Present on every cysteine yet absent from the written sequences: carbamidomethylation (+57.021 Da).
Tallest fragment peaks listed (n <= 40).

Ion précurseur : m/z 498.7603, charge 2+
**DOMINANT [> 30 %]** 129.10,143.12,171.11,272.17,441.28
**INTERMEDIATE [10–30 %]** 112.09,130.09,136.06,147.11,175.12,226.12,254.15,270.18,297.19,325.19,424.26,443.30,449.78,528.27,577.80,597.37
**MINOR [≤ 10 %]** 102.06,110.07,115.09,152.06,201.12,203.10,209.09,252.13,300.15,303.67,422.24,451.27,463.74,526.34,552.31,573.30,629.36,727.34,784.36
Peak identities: none
Best match: unassigned
Precursor neutral mass: 995.506 Da

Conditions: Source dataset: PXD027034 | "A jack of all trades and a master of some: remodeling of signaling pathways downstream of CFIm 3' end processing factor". Source organism: Homo sapiens. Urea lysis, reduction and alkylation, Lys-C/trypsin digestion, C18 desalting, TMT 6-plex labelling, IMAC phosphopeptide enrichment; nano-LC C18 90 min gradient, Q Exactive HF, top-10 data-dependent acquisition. Sample conditions: material: cultured cells (cell line). Instrument of acquisition: Q Exactive HF.